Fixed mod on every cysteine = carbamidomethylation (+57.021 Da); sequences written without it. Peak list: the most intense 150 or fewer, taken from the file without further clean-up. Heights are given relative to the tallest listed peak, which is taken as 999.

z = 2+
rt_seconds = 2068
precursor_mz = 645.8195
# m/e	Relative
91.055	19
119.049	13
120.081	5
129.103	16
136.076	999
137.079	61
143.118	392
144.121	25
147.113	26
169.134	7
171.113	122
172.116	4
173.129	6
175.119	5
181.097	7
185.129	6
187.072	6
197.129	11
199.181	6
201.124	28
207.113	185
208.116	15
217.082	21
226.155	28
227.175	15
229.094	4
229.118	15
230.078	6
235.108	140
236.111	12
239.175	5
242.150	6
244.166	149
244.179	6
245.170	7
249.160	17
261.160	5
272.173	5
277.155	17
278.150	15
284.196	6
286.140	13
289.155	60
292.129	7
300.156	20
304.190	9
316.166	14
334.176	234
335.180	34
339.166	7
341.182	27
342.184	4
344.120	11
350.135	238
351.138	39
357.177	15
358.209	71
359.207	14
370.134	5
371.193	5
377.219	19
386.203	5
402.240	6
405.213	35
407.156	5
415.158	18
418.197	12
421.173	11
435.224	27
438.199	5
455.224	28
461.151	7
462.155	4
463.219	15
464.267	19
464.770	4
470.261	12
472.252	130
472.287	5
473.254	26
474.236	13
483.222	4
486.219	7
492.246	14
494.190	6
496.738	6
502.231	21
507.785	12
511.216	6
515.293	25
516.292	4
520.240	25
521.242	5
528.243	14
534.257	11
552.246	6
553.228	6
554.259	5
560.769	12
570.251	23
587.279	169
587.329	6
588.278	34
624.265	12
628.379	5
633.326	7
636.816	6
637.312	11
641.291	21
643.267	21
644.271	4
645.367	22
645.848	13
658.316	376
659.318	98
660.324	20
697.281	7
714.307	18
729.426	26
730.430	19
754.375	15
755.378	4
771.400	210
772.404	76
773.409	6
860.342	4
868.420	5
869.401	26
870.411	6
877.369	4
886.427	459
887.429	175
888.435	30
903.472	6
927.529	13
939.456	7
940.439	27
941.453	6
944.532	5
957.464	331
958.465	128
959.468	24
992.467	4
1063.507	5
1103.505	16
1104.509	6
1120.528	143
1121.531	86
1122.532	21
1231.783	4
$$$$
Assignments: 147.113 is y1, 244.166 is y2, 358.209 is y3, 472.252 is y4, 587.279 is y5, 658.316 is y6, 771.400 is y7, 386.203 is y7++, 886.427 is y8, 957.464 is y9, 1120.528 is y10, 560.769 is y10++, 171.113 is b2, 334.176 is b3, 405.213 is b4, 520.240 is b5, 633.326 is b6, 129.103 is y1-H2O, 226.155 is y2-H2O, 341.182 is y3-NH3, 455.224 is y4-NH3, 570.251 is y5-NH3, 641.291 is y6-NH3, 754.375 is y7-NH3, 868.420 is y8-H2O, 869.401 is y8-NH3, 939.456 is y9-H2O, 940.439 is y9-NH3, 1103.505 is y10-NH3, 316.166 is b3-H2O, 502.231 is b5-H2O, 143.118 is a2, 377.219 is a4, 492.246 is a5, 636.816 is prec-H2O++, 637.312 is prec-NH3++, 185.129 is int(LA), 187.072 is int(AD), 201.124 is int(DL-CO), 207.113 is int(YA-CO), 229.094 is int(NN), 229.118 is int(DL), 230.078 is int(DN), 235.108 is int(YA), 249.160 is int(IY-CO), 277.155 is int(IY), 300.156 is int(ADL), 344.120 is int(DNN), 350.135 is int(YAD), 371.193 is int(ADLA), 415.158 is int(ADNN), 463.219 is int(IYAD), 136.076 is immonium Y, 137.079 is immonium Y iso1, 144.121 is a2 iso1, 172.116 is b2 iso1, 208.116 is int(YA-CO) iso1, 236.111 is int(YA) iso1, 245.170 is y2 iso1, 335.180 is b3 iso1, 342.184 is y3-NH3 iso1, 351.138 is int(YAD) iso1, 473.254 is y4 iso1, 521.242 is b5 iso1, 588.278 is y5 iso1, 659.318 is y6 iso1, 660.324 is y6 iso2, 755.378 is y7-NH3 iso1, 772.404 is y7 iso1, 773.409 is y7 iso2, 870.411 is y8-NH3 iso1, 887.429 is y8 iso1, 888.435 is y8 iso2, 958.465 is y9 iso1, 959.468 is y9 iso2, 1104.509 is y10-NH3 iso1, 1121.531 is y10 iso1, 1122.532 is y10 iso2
Possible peptides:
- GIYADLADNNPK (prob. 0.99)
Chemical formula: C56H87N15O20
Precursor error: -0.6 ppm
Matched intensity: 89%
Cleavages seen: 10 of 11
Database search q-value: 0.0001
Protein's organism: Synechocystis sp.
Measured neutral mass: 1289.624 Da
Residues whose order the peaks leave open: G1-I2

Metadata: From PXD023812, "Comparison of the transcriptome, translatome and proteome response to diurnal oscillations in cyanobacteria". The origin of the sample is Synechocystis sp. PCC 6803 substr. GT-I. Sample details: strain: PCC 6803 substrain GT-I; material: cells; medium: BG-11; setting: turbidostat photobioreactor, artificial day-night light regime, 7% CO2. The proteins were cleaved with trypsin. The fragmentation method was HCD, and the measurements were made on Q Exactive HF.